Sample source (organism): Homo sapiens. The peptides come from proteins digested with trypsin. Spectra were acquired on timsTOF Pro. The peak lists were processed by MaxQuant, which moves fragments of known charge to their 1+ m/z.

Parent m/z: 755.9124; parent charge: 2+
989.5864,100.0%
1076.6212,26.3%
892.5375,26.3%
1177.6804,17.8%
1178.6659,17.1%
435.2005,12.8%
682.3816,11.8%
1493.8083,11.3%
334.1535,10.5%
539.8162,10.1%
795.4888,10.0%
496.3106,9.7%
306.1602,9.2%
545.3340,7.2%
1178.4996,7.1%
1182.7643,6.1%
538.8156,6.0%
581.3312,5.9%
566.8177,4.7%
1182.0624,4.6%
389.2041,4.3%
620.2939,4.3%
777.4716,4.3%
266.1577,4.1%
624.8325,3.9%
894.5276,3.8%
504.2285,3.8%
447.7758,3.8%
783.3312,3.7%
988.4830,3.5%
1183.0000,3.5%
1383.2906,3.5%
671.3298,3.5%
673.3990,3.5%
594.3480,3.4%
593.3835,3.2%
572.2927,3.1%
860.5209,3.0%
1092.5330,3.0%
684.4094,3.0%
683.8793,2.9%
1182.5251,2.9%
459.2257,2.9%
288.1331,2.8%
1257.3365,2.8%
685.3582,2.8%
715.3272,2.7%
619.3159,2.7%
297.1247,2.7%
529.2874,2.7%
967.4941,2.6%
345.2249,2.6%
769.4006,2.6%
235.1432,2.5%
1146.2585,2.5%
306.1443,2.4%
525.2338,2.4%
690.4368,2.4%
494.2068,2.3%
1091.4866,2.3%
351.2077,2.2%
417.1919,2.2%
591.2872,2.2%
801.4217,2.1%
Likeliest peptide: FWTSPPLHSLGLR
Confidence: 99%
Monoisotopic mass: 1509.8092 Da
Intensity explained: 57%
Bond coverage: 8 of 12
Source protein: Stabilin-1 (STAB1, Q9NY15)
Protein positions: 1915-1927
Organism: Homo sapiens
Neutral mass: 1509.810 Da
Order taken from the database: L7-H8, S9-L10, G11-R13
Assigned peaks: 288.1331 int WT; 306.1602 a2; 334.1535 b2; 345.2249 y3; 417.1919 b3-H2O; 435.2005 b3; 504.2285 b4-H2O; 538.8156 y10^2; 545.3340 y5; 682.3816 y12^2; 777.4716 y7-H2O; 795.4888 y7; 892.5375 y8; 989.5864 y9; 1076.6212 y10; 1177.6804 y11